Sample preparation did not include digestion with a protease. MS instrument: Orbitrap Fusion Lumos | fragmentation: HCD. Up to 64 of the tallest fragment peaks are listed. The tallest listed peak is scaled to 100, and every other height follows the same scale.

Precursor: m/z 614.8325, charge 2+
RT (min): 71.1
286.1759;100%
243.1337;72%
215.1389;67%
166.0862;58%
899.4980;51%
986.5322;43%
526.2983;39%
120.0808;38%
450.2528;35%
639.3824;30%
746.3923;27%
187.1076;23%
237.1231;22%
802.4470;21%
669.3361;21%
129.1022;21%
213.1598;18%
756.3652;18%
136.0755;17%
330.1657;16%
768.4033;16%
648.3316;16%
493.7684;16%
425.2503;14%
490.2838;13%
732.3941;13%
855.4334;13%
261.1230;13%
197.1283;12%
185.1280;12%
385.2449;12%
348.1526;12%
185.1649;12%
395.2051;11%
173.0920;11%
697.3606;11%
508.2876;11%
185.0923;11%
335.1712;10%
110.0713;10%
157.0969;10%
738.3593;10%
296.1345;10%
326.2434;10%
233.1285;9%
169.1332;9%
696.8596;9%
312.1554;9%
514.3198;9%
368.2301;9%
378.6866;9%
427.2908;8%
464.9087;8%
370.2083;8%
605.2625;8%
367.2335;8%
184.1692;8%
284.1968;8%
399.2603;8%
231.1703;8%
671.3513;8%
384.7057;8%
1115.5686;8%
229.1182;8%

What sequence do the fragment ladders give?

The precursor ion (m/z 614.8325, charge 2+) has a neutral mass of 1227.650 Da.

The y series is read from the C-terminus and starts from water plus a proton (19.018):
y2 231.1703: +212.1525 = a gap consistent with L/I + V
y3 368.2301: +137.0598 = H
y4 425.2503: +57.0202 = G
y5 526.2983: +101.0480 = T
y6 639.3824: +113.0841 = L/I
y7 802.4470: +163.0646 = Y
y8 899.4980: +97.0510 = P
y9 986.5322: +87.0342 = S
y10 1115.5686: +129.0364 = E
Whole peptide (MH+) minus the last y ion: 113.09 = L/I

The b series is read from the N-terminus and starts from a proton (1.007):
b2 243.1337: +242.1264 = a gap consistent with E + L/I, or K + N
b3 330.1657: +87.0320 = S

The steps fix LESPYLTGH[212.1525], where a mass stands for residues that they leave open. L = Leu or Ile.

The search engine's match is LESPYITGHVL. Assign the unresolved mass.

212.1525 Da is VL, whose residues add up to 212.152.
The peptide's calculated mass is 1227.650 Da.

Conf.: high, 99%
Interpreted peaks:
y2+	231.1703
y3+	368.2301
y4+	425.2503
y5+	526.2983
y6+	639.3824
y7+	802.4470
y8+	899.4980
y8++	450.2528
y9+	986.5322
y9++	493.7684
y10+	1115.5686
b2+	243.1337
b3+	330.1657
y2-H2O+	213.1598
y5-H2O+	508.2876
b3-H2O+	312.1554
a2+	215.1389
int(TGH)	296.1345
int(SPY)	348.1526
int(TGHV)	395.2051
int(PYITGH)	669.3361
imm H	110.0713
imm Y	136.0755